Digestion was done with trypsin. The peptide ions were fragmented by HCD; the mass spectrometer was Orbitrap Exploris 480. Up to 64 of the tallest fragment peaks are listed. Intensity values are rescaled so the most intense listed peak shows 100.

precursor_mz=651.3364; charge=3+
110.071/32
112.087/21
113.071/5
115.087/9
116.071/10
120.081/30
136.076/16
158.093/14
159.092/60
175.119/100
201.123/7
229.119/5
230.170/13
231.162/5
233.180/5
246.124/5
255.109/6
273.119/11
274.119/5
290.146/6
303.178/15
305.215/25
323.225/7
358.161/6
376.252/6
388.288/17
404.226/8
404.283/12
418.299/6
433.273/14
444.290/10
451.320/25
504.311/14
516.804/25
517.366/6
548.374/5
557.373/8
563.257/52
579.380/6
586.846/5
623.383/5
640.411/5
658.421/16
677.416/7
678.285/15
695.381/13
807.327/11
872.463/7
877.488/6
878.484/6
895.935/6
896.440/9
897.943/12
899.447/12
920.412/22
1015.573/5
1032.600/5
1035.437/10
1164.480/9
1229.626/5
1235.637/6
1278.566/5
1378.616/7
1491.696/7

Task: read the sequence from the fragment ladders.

Precursor: m/z 651.3364; charge: 3+; neutral mass: 1950.987 Da.

y ladder from the C-terminus, baseline water + proton = 19.018:
y1 175.119: +156.101 = R
y2 290.146: +115.027 = D
y4 563.257: +273.111 = a gap that could be S + W
y5 678.285: +115.028 = D
y6 807.327: +129.042 = E
y7 920.412: +113.085 = L/I
y8 1035.437: +115.025 = D
y9 1164.480: +129.043 = E
y11 1378.616: +214.136 = a gap that could be L/I + T
y12 1491.696: +113.080 = L/I
Gap from the last y ion to MH+: 460.30 = R with the terminal +304.21

The steps fix [TMTpro]-RL(214.136 Da)EDLED(273.111 Da)DR, where a mass stands for residues that they leave open. L = Leu or Ile.

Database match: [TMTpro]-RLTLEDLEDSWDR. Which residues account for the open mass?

- TL: calculated 214.132, observed 214.136
- SW: calculated 273.111, observed 273.111
The peptide's calculated mass is 1950.997 Da.

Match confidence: confident
Peak identities: y1 at 175.12; y2 at 290.15; y4 at 563.26; y5 at 678.29; y6 at 807.33; y7 at 920.41; y8 at 1035.44; y9 at 1164.48; y11 at 1378.62; y12 at 1491.70; b1++ at 231.16; b6 at 1032.60; b6++ at 516.80; b9++ at 695.38; y1-NH3 at 158.09; y2-NH3 at 273.12; b2-NH3 at 557.37; b3-NH3 at 658.42; b6-NH3 at 1015.57; int DL-CO at 201.12; int DL at 229.12; int SW-CO at 246.12; int SW at 274.12; int LED at 358.16; immonium R-NH3 at 112.09; immonium W at 159.09; intact tag at 305.22